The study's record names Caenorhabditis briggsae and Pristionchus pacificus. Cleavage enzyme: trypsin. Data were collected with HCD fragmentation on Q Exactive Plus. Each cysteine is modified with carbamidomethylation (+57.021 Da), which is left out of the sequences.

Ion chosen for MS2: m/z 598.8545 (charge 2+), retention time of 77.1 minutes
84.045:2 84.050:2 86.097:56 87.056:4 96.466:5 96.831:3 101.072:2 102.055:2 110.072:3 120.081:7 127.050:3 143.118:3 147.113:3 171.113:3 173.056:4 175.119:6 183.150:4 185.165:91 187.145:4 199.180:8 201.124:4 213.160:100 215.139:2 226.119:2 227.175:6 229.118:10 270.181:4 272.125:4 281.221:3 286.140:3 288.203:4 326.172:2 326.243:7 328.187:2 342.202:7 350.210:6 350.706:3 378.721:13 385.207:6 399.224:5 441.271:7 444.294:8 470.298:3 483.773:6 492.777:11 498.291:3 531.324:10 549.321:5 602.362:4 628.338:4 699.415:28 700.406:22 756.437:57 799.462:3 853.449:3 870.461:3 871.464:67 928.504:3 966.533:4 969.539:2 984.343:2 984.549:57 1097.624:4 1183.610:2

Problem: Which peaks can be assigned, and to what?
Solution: {"175.119": "y1 +R", "288.203": "y2 +L", "444.294": "y4 +GV", "531.324": "y5 +S", "602.362": "y6 +A", "699.415": "y7 +P", "350.210": "y7 2+", "756.437": "y8 +G", "378.721": "y8 2+", "871.464": "y9 +D", "984.549": "y10 +L", "492.777": "y10 2+", "1097.624": "y11 +L", "549.321": "y11 2+", "213.160": "b2 +VL", "326.243": "b3 +L", "441.271": "b4 +D", "498.291": "b5 +G", "853.449": "y9-H2O", "966.533": "y10-H2O", "483.773": "y10-H2O 2+", "185.165": "a2", "470.298": "a5", "173.056": "internal-DG", "199.180": "internal-LL-CO", "201.124": "internal-LD-CO", "226.119": "internal-GPA", "227.175": "internal-LL", "229.118": "internal-LD", "270.181": "internal-GVL", "286.140": "internal-LDG", "342.202": "internal-LLD", "399.224": "internal-LLDG", "86.097": "Imm-L/I"}

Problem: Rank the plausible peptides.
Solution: VLLDGPASGVLR (confidence 0.99)

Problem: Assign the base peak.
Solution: The signal at m/z 213.160 is annotated b2: the first 2 residues (VL), charge 1+.

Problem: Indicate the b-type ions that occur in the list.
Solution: b2, b3, b4 and b5.